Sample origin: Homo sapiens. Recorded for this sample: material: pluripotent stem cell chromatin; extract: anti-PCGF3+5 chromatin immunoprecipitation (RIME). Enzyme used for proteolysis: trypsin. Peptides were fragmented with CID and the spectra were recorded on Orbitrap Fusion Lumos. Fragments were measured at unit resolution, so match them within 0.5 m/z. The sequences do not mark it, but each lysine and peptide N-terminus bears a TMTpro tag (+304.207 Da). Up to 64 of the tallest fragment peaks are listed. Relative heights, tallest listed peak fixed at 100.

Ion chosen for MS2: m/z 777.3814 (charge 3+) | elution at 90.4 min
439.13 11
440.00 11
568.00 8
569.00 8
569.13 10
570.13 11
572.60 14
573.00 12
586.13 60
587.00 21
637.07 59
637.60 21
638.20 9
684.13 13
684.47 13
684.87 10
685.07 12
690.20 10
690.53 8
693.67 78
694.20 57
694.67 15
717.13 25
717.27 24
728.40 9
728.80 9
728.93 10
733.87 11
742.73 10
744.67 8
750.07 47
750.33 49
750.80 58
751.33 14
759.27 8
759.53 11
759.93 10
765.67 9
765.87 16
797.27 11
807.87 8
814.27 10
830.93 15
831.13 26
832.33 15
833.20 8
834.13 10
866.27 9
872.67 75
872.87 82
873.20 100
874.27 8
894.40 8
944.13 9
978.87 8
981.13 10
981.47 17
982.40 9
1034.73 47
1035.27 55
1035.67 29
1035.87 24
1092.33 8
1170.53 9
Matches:
- DQQSAFYEILNMPNLNE (90%)
Modified residues: only the fixed ones | Formula: C96[13C]7H157N23[15N]2O34S | Calculated monoisotopic mass: 2329.1221 Da | Cleavages seen: 8 of 16 | From protein: Immunoglobulin G-binding protein A (spa, P38507) | Position in protein: 103-119 | Measured neutral mass: 2329.122 Da | Peptide ends: one end was not made by the enzyme | Order not fixed by the main ion series: D1-A5, Y7-E8, P13-L15, N16-E17
Peak annotations:
439.13 11 unassigned
440.00 11 unassigned
568.00 8 unassigned
569.00 8 unassigned
569.13 10 y5-NH3
570.13 11 unassigned
572.60 14 unassigned
573.00 12 unassigned
586.13 60 y5
587.00 21 y5 iso1
637.07 59 b8(2+)
637.60 21 unassigned
638.20 9 unassigned
684.13 13 unassigned
684.47 13 unassigned
684.87 10 unassigned
685.07 12 unassigned
690.20 10 unassigned
690.53 8 unassigned
693.67 78 b9(2+)
694.20 57 unassigned
694.67 15 unassigned
717.13 25 y6
717.27 24 unassigned
728.40 9 unassigned
728.80 9 unassigned
728.93 10 unassigned
733.87 11 unassigned
742.73 10 unassigned
744.67 8 unassigned
750.07 47 unassigned
750.33 49 unassigned
750.80 58 b10(2+)
751.33 14 unassigned
759.27 8 unassigned
759.53 11 unassigned
759.93 10 unassigned
765.67 9 unassigned
765.87 16 unassigned
797.27 11 unassigned
807.87 8 b11(2+)
814.27 10 unassigned
830.93 15 unassigned
831.13 26 y7
832.33 15 unassigned
833.20 8 unassigned
834.13 10 b5
866.27 9 unassigned
872.67 75 unassigned
872.87 82 unassigned
873.20 100 b12(2+)
874.27 8 unassigned
894.40 8 unassigned
944.13 9 y8
978.87 8 unassigned
981.13 10 unassigned
981.47 17 b6
982.40 9 b6 iso1
1034.73 47 unassigned
1035.27 55 b15(2+)
1035.67 29 unassigned
1035.87 24 unassigned
1092.33 8 unassigned
1170.53 9 unassigned